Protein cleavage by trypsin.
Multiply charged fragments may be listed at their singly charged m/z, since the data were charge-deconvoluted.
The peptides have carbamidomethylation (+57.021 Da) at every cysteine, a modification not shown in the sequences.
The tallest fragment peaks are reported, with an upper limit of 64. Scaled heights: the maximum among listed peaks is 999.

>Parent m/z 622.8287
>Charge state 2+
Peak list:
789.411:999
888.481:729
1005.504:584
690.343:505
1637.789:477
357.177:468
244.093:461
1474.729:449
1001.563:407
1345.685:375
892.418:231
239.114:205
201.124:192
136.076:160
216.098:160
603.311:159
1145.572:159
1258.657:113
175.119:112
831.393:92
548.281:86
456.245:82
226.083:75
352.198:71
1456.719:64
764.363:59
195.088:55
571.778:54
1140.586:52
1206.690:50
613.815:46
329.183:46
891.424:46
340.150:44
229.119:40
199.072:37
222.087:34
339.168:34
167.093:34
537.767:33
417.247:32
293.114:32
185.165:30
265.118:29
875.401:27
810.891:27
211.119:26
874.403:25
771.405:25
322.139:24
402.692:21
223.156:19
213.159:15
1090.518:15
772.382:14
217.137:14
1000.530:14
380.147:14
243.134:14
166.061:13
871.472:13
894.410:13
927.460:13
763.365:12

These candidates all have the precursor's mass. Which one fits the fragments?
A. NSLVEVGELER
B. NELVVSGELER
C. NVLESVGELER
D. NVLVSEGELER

Answer: B

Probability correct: 99%
What each peak is:
175.119,y1
417.247,y3
603.311,y5
690.343,y6
789.411,y7
888.481,y8
1001.563,y9
244.093,b2
357.177,b3
456.245,b4
771.405,y7-H2O
772.382,y7-NH3
226.083,b2-H2O
339.168,b3-H2O
340.150,b3-NH3
216.098,a2
329.183,a3
185.165,internal LV-CO
213.159,internal LV
243.134,internal EL